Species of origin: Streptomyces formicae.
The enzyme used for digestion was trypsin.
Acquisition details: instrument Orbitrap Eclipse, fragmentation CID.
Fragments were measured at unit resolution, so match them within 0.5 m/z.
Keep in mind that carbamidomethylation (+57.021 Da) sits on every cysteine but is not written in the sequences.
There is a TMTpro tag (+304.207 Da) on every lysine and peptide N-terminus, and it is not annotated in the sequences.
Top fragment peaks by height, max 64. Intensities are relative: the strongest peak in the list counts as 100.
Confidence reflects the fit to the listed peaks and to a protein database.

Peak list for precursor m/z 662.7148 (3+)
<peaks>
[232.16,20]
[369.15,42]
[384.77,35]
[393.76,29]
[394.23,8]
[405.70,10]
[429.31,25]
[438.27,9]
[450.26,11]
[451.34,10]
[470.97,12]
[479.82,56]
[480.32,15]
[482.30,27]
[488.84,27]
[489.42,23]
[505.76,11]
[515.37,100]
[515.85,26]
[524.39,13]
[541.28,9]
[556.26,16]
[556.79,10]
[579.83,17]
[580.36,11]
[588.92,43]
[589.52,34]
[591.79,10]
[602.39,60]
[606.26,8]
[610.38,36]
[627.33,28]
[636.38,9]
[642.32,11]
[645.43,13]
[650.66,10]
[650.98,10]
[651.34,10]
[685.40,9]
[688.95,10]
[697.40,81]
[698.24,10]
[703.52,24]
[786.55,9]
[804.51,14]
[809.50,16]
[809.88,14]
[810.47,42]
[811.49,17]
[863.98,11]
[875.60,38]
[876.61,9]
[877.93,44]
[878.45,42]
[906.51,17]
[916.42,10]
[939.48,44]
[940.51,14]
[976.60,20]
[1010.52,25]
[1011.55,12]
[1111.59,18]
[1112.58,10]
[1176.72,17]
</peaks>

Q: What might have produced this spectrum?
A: {"LALTTATAELSQLHGR": "very strong"}

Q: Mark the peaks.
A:
y2 232.16
y3 369.15
y4 482.30
y5 610.38
y6 697.40
y7 810.47
y7²⁺ 405.70
y8 939.48
y9 1010.52
y9²⁺ 505.76
y10 1111.59
y10²⁺ 556.26
y11²⁺ 591.79
y12²⁺ 642.32
b2 489.42
b3 602.39
b4 703.52
b5 804.51
b6 875.60
b7 976.60
b8²⁺ 524.39
b9 1176.72
b9²⁺ 588.92
b10²⁺ 645.43
b11²⁺ 688.95
b13²⁺ 809.50
b14²⁺ 877.93
b15²⁺ 906.51
b5-H2O 786.55
b8-H2O²⁺ 515.37
b9-H2O²⁺ 579.83
b10-H2O²⁺ 636.38
y6+i 698.24
y7+i 811.49
b6+i 876.61
y8+i 940.51
y9+i 1011.55
y10+i 1112.58

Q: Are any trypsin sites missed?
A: Zero missed sites.

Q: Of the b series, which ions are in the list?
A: b2, b3, b4, b5, b6, b7, b8, b9, b10, b11, b13, b14 and b15.